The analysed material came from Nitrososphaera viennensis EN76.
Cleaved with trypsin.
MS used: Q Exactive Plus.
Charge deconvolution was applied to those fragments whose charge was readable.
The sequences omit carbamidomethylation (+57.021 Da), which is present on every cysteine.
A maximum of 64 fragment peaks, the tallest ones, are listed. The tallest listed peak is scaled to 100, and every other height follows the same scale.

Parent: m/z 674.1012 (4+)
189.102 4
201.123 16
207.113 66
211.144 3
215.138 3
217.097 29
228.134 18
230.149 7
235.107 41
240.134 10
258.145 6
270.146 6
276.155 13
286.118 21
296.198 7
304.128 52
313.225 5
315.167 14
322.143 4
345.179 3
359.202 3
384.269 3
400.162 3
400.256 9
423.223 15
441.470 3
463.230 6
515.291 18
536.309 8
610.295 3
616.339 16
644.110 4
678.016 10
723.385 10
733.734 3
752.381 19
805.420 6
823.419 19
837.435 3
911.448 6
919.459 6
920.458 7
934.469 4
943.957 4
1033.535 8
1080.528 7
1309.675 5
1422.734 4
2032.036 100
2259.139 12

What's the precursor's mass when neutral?
The m/z less the proton mass (1.00728), all multiplied by 4, is 2692.376 Da.

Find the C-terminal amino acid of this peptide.
Lysine, symbol K.

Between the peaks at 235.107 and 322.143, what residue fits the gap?
The distance between the peaks is 87.036, which fits the residue mass of serine (S), 87.032.

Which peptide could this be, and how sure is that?
FSSLGGIPLHDFITKEQATDIFEK
Confidence: very strong, 99%
Close rivals: none

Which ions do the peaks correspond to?
201.123 int(SL)
207.113 a_2
211.144 int(IP)
215.138 int(IT)
217.097 b_2-H2O
228.134 int(LGG)
230.149 int(TK)
235.107 b_2
258.145 y_2-H2O
276.155 y_2
304.128 b_3-H2O
315.167 int(SLGG)
322.143 b_3
345.179 int(SSLG)
400.162 int(HDF)
423.223 y_3
463.230 int(PLHD)
536.309 y_4
610.295 int(PLHDF)
678.016 y_17³⁺
723.385 int(PLHDFI)
752.381 y_6
805.420 y_7-H2O
823.419 y_7
911.448 y_15²⁺
1080.528 y_9
1309.675 y_11
1422.734 y_12
2032.036 y_17
2259.139 y_20

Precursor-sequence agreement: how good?
With a calculated m/z of 674.1010, the error comes to +0.3 ppm.

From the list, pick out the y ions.
y2, y3, y4, y6, y7, y9, y11, y12, y15, y17 and y20.